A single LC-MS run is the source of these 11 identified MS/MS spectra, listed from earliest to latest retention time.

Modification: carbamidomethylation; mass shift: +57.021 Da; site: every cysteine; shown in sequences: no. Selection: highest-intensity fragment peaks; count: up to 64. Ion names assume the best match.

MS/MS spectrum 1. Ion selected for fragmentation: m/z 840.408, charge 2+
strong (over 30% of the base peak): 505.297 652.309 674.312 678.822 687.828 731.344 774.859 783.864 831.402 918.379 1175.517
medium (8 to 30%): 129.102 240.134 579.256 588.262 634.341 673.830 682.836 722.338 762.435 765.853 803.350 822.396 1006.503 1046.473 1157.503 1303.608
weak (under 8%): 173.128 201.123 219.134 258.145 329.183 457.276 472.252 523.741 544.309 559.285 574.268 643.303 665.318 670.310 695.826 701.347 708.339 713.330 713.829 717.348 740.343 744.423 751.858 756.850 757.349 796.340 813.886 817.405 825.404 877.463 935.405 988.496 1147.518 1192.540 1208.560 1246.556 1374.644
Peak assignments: 219.134 = y2 +SL, 505.297 = y5 +KAS, 634.341 = y6 +E, 762.435 = y7 +K, 877.463 = y8 +D, 1006.503 = y9 +E, 1208.560 = y11 +SD, 682.836 = y12^2 +R, 740.343 = y13^2 +D, 201.123 = b2 +SL, 472.252 = b4 +DR, 559.285 = b5 +S, 674.312 = b6 +D, 803.350 = b7 +E, 918.379 = b8 +D, 1046.473 = b9 +K, 523.741 = b9^2, 1175.517 = b10 +E, 588.262 = b10^2, 1303.608 = b11 +K, 652.309 = b11^2, 1374.644 = b12 +A, 687.828 = b12^2, 731.344 = b13^2 +S, 774.859 = b14^2 +S, 744.423 = y7-H2O, 988.496 = y9-H2O, 673.830 = y12-H2O^2, 1157.503 = b10-H2O, 579.256 = b10-H2O^2, 643.303 = b11-H2O^2, 678.822 = b12-H2O^2, 722.338 = b13-H2O^2, 765.853 = b14-H2O^2, 173.128 = a2, 1147.518 = a10, 831.402 = precursor-H2O^2, 240.134 = KE-H2O internal, 258.145 = KE internal, 329.183 = EKA internal, 457.276 = KEKA internal
Best match: SLDRSDEDKEKASSL
Chance of being right: 0.99

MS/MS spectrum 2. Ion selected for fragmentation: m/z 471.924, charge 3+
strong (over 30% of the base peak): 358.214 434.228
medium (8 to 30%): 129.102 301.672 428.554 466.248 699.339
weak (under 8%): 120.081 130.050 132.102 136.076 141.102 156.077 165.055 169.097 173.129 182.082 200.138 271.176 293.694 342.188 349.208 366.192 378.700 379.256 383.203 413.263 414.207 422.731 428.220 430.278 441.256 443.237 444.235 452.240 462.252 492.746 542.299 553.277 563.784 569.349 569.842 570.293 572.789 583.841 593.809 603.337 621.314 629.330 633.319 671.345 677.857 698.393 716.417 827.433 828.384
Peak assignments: 132.102 = y1 +L, 430.278 = y4 +AAR, 293.694 = y5^2 +R, 358.214 = y6^2 +E, 422.731 = y7^2 +E, 593.809 = y10^2 +NVE, 629.330 = y11^2 +A, 342.188 = b3 +RAN, 441.256 = b4 +V, 570.293 = b5 +E, 699.339 = b6 +E, 828.384 = b7 +E, 492.746 = b8^2 +R, 563.784 = b10^2 +AA, 271.176 = y2-NH3, 569.349 = y5-NH3, 698.393 = y6-NH3, 349.208 = y6-H2O^2, 827.433 = y7-NH3, 553.277 = b5-NH3, 633.319 = b11-NH3^2, 413.263 = a4, 671.345 = a6, 466.248 = precursor-NH3^3
Best match: RANVEEERAARL
Chance of being right: 0.99

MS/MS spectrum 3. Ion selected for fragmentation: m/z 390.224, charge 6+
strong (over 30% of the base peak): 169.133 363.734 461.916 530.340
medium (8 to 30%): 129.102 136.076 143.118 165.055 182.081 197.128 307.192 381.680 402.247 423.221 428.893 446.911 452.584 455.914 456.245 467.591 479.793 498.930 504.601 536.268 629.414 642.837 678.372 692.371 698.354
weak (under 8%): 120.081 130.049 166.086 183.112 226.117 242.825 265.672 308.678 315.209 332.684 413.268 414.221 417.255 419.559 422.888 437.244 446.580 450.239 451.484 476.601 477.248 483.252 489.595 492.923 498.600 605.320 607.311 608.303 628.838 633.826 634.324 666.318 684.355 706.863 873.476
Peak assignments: 402.247 = y4, 530.340 = y5 +K, 265.672 = y5^2, 629.414 = y6 +V, 315.209 = y6^2, 363.734 = y7^2 +P, 242.825 = y7^3, 413.268 = y8^2 +V, 607.311 = b9^2, 642.837 = b10^2 +A, 428.893 = b10^3, 692.371 = b11^2 +V, 461.916 = b11^3, 504.601 = b12^3 +Q, 633.826 = b10-H2O^2, 634.324 = b10-NH3^2, 169.133 = VP-CO internal, 197.128 = VP internal
Best match: EEERRKKEQAVQVPVKGRGL
Chance of being right: 0.90

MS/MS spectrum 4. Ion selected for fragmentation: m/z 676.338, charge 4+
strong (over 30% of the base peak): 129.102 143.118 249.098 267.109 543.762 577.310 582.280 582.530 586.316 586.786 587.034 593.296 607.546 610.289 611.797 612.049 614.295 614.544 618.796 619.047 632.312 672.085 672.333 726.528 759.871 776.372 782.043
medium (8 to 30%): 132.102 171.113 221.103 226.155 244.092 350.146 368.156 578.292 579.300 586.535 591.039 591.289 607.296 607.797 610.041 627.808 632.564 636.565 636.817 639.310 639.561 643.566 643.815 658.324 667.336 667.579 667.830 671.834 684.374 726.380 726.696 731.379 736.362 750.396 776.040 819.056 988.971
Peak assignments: 132.102 = y1 +L, 736.362 = y19^3, 267.109 = b2 +EH, 368.156 = b3 +T, 593.296 = b5 +KP, 586.316 = b10^2, 684.374 = b12^2 +PV, 578.292 = b15^3 +HNN, 782.043 = b20^3, 249.098 = b2-H2O, 350.146 = b3-H2O, 577.310 = b10-H2O^2, 671.834 = precursor-H2O^4, 672.085 = precursor-NH3^4, 672.333 = precursor-NH3^4 13C
Best match: EHTKPIPRPDPVHNNEETHDQVL
Chance of being right: 0.90

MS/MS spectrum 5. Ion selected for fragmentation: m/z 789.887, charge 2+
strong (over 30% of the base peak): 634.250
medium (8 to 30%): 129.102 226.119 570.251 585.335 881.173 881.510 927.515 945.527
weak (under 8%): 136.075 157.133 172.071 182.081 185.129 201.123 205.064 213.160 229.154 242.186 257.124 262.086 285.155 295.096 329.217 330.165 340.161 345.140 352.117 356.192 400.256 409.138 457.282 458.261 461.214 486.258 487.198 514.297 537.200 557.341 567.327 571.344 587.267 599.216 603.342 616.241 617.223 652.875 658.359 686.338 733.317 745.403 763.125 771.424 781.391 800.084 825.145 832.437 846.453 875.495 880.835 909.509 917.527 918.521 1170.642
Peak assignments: 295.096 = y2 +M[+15.9949]E, 352.117 = y3 +G, 409.138 = y4 +G, 537.200 = y5 +Q, 634.250 = y6 +P, 733.317 = y7 +V, 242.186 = b2 +LK, 329.217 = b3 +S, 458.261 = b4 +E, 571.344 = b5 +I, 745.403 = b7 +SS, 846.453 = b8 +T, 945.527 = b9 +V, 1170.642 = b11 +PQ, 345.140 = y4-CH4SO, 570.251 = y6-CH4SO, 616.241 = y6-H2O, 617.223 = y6-NH3, 927.515 = b9-H2O, 917.527 = a9, 201.123 = IS internal, 205.064 = GM[+15.9949] internal, 226.119 = PQ internal, 262.086 = GGM[+15.9949] internal, 330.165 = SEI internal, 340.161 = PQGG internal, 487.198 = PQGGM[+15.9949] internal
Best match: LKSEISSTVPQGGM[+15.9949]E
Chance of being right: 0.99

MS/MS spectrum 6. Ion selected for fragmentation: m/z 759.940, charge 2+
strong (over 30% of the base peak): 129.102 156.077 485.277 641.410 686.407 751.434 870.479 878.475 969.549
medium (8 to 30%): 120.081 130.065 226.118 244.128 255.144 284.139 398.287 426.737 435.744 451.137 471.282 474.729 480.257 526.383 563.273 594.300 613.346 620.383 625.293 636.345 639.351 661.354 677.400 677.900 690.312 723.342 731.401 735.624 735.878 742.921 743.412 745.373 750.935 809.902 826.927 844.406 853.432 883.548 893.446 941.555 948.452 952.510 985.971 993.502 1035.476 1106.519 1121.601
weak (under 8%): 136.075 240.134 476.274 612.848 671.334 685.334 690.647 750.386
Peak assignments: 636.345 = y5, 878.475 = y7 +IE, 993.502 = y8 +D, 1121.601 = y9 +K, 639.351 = y10^2 +R, 398.287 = b3 +LKR, 526.383 = b4 +K, 641.410 = b5 +D, 883.548 = b7 +IE, 620.383 = b10^2 +SIR, 677.400 = b11^2 +N, 750.935 = precursor-H2O^2, 751.434 = precursor-NH3^2, 120.081 = imm. F, 677.900 = b11^2 13C
Best match: LKRKDIESIRNF
Chance of being right: 0.99

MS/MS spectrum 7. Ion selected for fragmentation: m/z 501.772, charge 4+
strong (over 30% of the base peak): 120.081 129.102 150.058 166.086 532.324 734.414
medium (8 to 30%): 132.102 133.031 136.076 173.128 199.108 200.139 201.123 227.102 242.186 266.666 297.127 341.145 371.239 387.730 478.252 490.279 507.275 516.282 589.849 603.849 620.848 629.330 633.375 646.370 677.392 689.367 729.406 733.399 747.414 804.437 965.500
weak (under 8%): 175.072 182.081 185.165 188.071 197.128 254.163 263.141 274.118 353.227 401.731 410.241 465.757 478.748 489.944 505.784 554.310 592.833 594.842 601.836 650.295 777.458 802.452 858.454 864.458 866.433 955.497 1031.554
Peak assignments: 166.086 = y1 +F, 532.324 = y4 +PRL, 266.666 = y4^2, 633.375 = y5 +T, 747.414 = y6 +N, 200.139 = b2 +AK, 689.367 = b6, 802.452 = b7 +I, 401.731 = b7^2, 465.757 = b8^2 +Q, 1031.554 = b9 +T, 516.282 = b9^2, 629.330 = b11^2 +PE, 729.406 = y6-H2O, 858.454 = y7-H2O, 955.497 = y8-H2O, 478.252 = y8-H2O^2, 478.748 = y8-NH3^2, 507.275 = b9-H2O^2, 199.108 = TP internal, 227.102 = PE internal, 254.163 = PR internal, 341.145 = PEN internal, 120.081 = imm. F
Best match: AKKMTEIQTPENTPRLF
Chance of being right: 0.99

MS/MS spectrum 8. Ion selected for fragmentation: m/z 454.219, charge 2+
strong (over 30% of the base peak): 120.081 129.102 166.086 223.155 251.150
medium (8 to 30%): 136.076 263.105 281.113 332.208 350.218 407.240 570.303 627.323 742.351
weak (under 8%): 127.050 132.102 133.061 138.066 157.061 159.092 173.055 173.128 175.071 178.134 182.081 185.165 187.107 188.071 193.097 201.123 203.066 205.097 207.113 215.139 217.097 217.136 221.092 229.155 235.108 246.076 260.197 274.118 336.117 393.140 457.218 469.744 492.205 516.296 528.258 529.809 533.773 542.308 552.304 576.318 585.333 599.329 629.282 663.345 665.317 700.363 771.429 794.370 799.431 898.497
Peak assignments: 166.086 = y1 +F, 281.113 = y2 +D, 251.150 = b2 +HI, 350.218 = b3 +V, 407.240 = b4 +G, 570.303 = b5 +Y, 627.323 = b6 +G, 742.351 = b7 +D, 263.105 = y2-H2O, 332.208 = b3-H2O, 223.155 = a2, 542.308 = a5, 599.329 = a6, 173.055 = GD internal, 193.097 = GY-CO internal, 221.092 = GY internal, 336.117 = YGD internal, 393.140 = GYGD internal, 120.081 = imm. F, 136.076 = imm. Y
Best match: HIVGYGDF
Chance of being right: 0.99

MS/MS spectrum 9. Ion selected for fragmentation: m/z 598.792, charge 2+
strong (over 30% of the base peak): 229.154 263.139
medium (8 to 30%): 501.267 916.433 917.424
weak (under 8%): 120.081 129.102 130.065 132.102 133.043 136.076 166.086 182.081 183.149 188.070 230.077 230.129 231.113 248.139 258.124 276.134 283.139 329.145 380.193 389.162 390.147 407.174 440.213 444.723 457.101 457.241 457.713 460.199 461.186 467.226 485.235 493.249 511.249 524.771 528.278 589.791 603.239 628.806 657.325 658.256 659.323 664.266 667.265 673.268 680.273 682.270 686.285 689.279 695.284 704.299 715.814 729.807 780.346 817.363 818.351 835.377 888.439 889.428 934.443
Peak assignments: 166.086 = y1 +F, 263.139 = y2 +P, 276.134 = b2 +QF, 407.174 = b3 +M, 835.377 = b7, 934.443 = b8 +V, 258.124 = b2-H2O, 389.162 = b3-H2O, 390.147 = b3-NH3, 460.199 = b4-H2O, 461.186 = b4-NH3, 817.363 = b7-H2O, 818.351 = b7-NH3, 916.433 = b8-H2O, 917.424 = b8-NH3, 248.139 = a2, 589.791 = precursor-H2O^2, 230.077 = DN internal, 329.145 = DNV internal, 457.241 = KDNV internal, 120.081 = imm. F
Best match: QFMAKDNVPF
Chance of being right: 0.99

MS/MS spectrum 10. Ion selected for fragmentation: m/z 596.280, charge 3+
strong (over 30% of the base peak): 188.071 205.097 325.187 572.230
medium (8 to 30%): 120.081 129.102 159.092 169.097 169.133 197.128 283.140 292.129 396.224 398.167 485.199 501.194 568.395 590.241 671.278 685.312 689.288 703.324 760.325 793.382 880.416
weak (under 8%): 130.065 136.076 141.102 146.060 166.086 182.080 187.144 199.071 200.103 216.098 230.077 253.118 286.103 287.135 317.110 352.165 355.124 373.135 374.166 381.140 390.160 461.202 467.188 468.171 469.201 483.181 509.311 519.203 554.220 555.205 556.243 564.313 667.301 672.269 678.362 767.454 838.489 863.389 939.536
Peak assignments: 205.097 = y1 +W, 292.129 = y2 +S, 689.288 = y6, 760.325 = y7 +A, 519.203 = b5, 590.241 = b6 +A, 703.324 = b7 +L, 671.278 = y6-H2O, 199.071 = b2-H2O, 286.103 = b3-H2O, 373.135 = b4-H2O, 501.194 = b5-H2O, 572.230 = b6-H2O, 685.312 = b7-H2O, 283.140 = PAN internal, 287.135 = SQA internal, 317.110 = NDS internal, 325.187 = PVQ internal, 374.166 = SSQA internal, 390.160 = SSSQ internal, 396.224 = PVQA internal, 398.167 = PAND internal, 485.199 = PANDS internal, 564.313 = PVQAPA internal, 159.092 = imm. W
Best match: ESSSQALPVQAPANDSW
Chance of being right: 0.90

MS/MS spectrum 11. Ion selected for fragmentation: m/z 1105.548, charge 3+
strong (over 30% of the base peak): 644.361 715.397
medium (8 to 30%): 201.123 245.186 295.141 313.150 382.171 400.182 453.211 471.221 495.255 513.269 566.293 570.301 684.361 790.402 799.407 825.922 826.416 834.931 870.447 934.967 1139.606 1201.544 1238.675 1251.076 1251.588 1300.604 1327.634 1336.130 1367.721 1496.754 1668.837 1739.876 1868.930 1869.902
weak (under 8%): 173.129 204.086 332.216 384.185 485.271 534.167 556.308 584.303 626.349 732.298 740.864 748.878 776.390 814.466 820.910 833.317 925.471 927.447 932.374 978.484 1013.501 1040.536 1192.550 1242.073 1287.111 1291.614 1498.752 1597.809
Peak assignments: 245.186 = y2 +LL, 332.216 = y3 +S, 644.361 = y6 +PSQ, 715.397 = y7 +A, 814.466 = y8 +V, 925.471 = b9, 1139.606 = b11 +TL, 570.301 = b11^2, 1238.675 = b12 +V, 1367.721 = b13 +E, 684.361 = b13^2, 1496.754 = b14 +E, 748.878 = b14^2, 1597.809 = b15 +T, 799.407 = b15^2, 1668.837 = b16 +A, 834.931 = b16^2, 1739.876 = b17 +A, 870.447 = b17^2, 1868.930 = b18 +E, 934.967 = b18^2, 978.484 = b19^2 +S, 1201.544 = b23^2, 1251.076 = b24^2 +V, 1300.604 = b25^2 +V, 1336.130 = b26^2 +A, 626.349 = y6-H2O, 790.402 = b15-H2O^2, 825.922 = b16-H2O^2, 826.416 = b16-NH3^2, 1192.550 = b23-H2O^2, 1242.073 = b24-H2O^2, 1291.614 = b25-H2O^2, 1327.634 = b26-NH3^2, 173.129 = SL-CO internal, 201.123 = SL internal, 295.141 = PSQ-H2O internal, 313.150 = PSQ internal, 384.185 = APSQ internal, 400.182 = PSQS internal, 513.269 = PSQSL internal, 1251.588 = b24^2 13C
Best match: VGPTPSRTETLVEETAAESSEDDVVAPSQSLL
Chance of being right: 0.90

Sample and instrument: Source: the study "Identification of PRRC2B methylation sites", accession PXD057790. organism=Homo sapiens. Anti-HA immunoprecipitation from HEK 293T cells; S-trap digestion with chymotrypsin, reduction and alkylation, Oasis HLB cleanup; nanoAcquity nanoLC on Q Exactive Plus, DDA Top10; Proteome Discoverer search for arginine methylation. Proteolysis: chymotrypsin. These are HCD spectra.